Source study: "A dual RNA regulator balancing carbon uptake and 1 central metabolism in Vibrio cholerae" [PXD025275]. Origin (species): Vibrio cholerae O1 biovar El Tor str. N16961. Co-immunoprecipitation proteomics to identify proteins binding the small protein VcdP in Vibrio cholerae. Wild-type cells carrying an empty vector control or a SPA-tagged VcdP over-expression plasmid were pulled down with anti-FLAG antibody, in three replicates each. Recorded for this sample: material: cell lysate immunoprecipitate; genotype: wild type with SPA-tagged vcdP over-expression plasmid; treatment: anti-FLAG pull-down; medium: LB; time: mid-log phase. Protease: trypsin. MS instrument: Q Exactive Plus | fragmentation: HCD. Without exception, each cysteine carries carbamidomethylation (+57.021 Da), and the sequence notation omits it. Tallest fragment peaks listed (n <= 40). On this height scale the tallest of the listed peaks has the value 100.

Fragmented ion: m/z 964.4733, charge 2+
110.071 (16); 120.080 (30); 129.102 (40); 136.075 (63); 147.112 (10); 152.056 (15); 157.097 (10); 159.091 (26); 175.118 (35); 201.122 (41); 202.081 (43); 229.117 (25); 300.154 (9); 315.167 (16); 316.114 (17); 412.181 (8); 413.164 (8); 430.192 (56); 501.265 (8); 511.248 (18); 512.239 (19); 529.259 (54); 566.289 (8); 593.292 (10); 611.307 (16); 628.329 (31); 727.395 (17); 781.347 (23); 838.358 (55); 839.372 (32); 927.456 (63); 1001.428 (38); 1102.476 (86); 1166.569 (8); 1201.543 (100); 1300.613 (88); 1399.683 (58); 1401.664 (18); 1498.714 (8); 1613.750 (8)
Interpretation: SNLDVVVVTYGSFEENR
How sure: 99%
Theoretical neutral mass: 1926.9323 Da
Cleavages seen: 11 of 16
Precursor neutral mass: 1926.932 Da
Explained peaks: 175.118 = y1, 781.347 = y6, 838.358 = y7, 1001.428 = y8, 1102.476 = y9, 1201.543 = y10, 1300.613 = y11, 1399.683 = y12, 202.081 = b2, 315.167 = b3, 430.192 = b4, 529.259 = b5, 628.329 = b6, 727.395 = b7, 412.181 = b4-18, 413.164 = b4-17, 511.248 = b5-18, 611.307 = b6-17, 501.265 = a5, 201.122 = internal VT, 229.117 = internal LD, 120.080 = F immonium, 136.075 = Y immonium